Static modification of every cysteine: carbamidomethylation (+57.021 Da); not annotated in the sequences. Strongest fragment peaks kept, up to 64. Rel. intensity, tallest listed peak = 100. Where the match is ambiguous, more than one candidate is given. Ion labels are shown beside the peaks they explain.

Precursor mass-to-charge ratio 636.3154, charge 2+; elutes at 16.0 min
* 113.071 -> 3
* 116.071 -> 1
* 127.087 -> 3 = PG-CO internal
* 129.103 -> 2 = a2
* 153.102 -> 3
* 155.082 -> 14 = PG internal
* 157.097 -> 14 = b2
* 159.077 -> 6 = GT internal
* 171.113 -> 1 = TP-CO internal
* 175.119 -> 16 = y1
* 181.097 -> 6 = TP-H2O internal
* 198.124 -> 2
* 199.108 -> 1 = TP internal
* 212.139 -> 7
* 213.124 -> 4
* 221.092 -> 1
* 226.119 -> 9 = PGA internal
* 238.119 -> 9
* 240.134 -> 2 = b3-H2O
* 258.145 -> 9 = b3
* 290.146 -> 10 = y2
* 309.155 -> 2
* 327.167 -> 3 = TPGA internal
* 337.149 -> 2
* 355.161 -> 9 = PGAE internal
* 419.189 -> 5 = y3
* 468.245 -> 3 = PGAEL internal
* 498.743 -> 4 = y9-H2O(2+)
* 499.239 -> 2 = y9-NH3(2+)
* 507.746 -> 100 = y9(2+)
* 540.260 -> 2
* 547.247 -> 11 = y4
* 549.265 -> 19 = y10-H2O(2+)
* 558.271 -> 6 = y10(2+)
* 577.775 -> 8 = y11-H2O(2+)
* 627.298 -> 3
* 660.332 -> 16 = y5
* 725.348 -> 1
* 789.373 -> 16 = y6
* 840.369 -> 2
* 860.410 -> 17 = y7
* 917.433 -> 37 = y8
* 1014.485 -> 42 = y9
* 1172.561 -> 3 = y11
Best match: VGTPGAELQEDR
How sure: 99%
Precursor error: +0.7 ppm; Intensity explained: 90%; Bond coverage: 11 of 11; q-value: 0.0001; Source protein: NADH dehydrogenase I, M subunit (MXAN_1081, Q1DDD2); Protein positions: 532-543; Taxon: Myxococcus xanthus; Order taken from the database: none

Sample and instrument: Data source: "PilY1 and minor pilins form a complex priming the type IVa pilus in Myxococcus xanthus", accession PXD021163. The sample under study is from Myxococcus xanthus DK 1622. Enzyme: trypsin. Measurements were performed with Q Exactive as the instrument.